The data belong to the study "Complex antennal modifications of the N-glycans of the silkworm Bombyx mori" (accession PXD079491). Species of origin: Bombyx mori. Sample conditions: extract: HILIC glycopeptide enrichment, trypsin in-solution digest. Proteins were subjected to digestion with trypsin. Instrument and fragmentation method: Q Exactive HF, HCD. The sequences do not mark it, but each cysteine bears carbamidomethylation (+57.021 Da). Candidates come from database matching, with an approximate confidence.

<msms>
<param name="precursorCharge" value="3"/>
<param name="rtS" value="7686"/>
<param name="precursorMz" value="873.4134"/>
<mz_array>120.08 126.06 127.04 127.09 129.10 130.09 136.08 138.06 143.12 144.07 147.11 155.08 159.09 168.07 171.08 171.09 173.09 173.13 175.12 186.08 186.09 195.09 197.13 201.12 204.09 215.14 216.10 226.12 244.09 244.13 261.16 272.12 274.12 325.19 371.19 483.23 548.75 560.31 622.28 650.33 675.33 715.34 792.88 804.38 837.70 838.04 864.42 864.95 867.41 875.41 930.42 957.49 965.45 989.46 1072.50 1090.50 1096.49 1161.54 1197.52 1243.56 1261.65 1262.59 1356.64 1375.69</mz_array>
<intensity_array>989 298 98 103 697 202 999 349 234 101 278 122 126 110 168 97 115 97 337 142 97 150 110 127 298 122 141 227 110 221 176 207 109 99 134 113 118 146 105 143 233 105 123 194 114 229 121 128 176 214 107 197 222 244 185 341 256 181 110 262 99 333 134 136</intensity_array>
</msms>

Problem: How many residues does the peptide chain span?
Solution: Its length is 24 residues.

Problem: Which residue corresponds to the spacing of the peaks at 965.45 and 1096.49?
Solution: Spacing 131.04 -> methionine (M), residue mass 131.04.

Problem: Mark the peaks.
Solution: imm F = 120.08 | y1-H2O = 129.10 | y1-NH3 = 130.09 | y1 = 147.11 | int. TA-H2O = 155.08 | int. TA = 173.09 | int. IS-CO = 173.13 | int. NA = 186.09 | b2 = 195.09 | int. IT-H2O = 197.13 | int. IS = 201.12 | int. IT = 215.14 | int. TN = 216.10 | y2-NH3 = 244.13 | y2 = 261.16 | b9++ = 483.23 | b10++ = 548.75 | y5 = 560.31 | b11++ = 622.28 | b6 = 650.33 | y6 = 675.33 | y7 = 804.38 | prec-H2O+++ = 867.41 | y8 = 875.41 | b9 = 965.45 | y9 = 989.46 | y10-H2O = 1072.50 | y10 = 1090.50 | b10 = 1096.49 | y11 = 1161.54 | b11 = 1243.56 | y12 = 1262.59 | b12 = 1356.64

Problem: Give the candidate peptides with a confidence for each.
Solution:
  GHLDNISNNMFITATNAEN[+0.9840]GELNK [very high]

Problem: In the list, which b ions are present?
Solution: b2, b6, b9, b10, b11 and b12.

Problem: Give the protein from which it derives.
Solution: Aconitate hydratase, mitochondrial (A0A8R1WL36), residues 614 to 637.

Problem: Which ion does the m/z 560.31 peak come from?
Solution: m/z 560.31 is y5: the last 5 residues (GELNK), charge 1+.

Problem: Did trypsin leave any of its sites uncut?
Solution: It has none.